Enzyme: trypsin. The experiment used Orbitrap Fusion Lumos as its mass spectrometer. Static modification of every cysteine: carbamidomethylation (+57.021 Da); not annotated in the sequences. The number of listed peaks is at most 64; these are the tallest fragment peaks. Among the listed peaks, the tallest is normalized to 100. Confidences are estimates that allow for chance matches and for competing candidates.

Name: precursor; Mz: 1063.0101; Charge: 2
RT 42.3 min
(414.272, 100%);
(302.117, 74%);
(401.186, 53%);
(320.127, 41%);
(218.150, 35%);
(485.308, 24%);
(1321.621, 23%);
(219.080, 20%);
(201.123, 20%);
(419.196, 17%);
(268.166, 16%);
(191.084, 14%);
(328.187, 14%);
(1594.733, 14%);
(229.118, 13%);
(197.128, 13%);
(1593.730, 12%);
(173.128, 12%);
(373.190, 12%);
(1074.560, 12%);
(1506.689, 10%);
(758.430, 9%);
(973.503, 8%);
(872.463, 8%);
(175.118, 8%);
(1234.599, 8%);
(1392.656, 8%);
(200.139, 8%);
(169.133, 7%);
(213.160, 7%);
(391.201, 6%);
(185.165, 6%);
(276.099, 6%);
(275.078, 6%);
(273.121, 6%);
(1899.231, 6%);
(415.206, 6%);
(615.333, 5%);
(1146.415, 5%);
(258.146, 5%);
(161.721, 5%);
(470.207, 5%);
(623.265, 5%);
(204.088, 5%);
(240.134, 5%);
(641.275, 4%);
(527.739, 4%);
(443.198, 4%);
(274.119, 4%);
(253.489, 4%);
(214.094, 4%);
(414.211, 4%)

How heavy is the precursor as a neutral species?
2124.006 Da. Working: subtract the proton mass 1.00728 from the m/z, then multiply by 2.

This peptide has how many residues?
A total of 20 residues.

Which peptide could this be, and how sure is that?
SMTVISNASCTTNCLAPVAK (99%)

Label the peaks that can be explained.
218.150 y(2)
414.272 y(4)
485.308 y(5)
758.430 y(7)
872.463 y(8)
973.503 y(9)
1074.560 y(10)
1234.599 y(11)
1321.621 y(12)
1392.656 y(13)
1506.689 y(14)
1593.730 y(15)
219.080 b(2)
320.127 b(3)
419.196 b(4)
200.139 y(2)-H2O
201.123 y(2)-NH3
302.117 b(3)-H2O
401.186 b(4)-H2O
191.084 a(2)
391.201 a(4)
169.133 internal-PV-CO
185.165 internal-VI-CO
197.128 internal-PV
213.160 internal-VI
268.166 internal-APV
273.121 internal-SNA
275.078 internal-NC
1594.733 y(15) 13C

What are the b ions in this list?
b2, b3 and b4.